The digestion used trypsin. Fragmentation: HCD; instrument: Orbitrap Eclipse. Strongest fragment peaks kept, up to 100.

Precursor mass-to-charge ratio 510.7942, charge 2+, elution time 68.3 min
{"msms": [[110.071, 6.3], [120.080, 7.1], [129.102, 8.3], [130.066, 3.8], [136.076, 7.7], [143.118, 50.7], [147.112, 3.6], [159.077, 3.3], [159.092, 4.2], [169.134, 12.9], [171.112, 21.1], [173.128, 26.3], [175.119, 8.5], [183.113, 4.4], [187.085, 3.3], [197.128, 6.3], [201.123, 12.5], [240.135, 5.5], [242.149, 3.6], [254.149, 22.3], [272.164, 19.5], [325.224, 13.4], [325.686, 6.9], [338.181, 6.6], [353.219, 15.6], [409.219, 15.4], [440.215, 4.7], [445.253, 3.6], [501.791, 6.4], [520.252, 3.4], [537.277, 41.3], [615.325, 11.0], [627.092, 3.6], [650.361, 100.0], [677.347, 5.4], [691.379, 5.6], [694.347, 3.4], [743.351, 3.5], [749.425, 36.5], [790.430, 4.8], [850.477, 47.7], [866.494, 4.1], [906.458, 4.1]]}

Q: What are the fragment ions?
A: 175.119 is y1, 338.181 is y2, 409.219 is y3, 537.277 is y4, 650.361 is y5, 325.686 is y5 2+, 749.425 is y6, 850.477 is y7, 171.112 is b2, 272.164 is b3, 520.252 is y4-NH3, 254.149 is b3-H2O, 353.219 is b4-H2O, 143.118 is a2, 501.791 is parent-H2O 2+, 173.128 is TV-CO internal, 183.113 is TV-H2O internal, 201.123 is TV internal, 242.149 is LQ internal, 136.076 is Y immonium

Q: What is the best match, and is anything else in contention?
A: GLTVLQAYR (prob. 0.99)

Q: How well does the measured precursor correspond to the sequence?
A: Computed m/z 510.7955, giving -2.5 ppm error.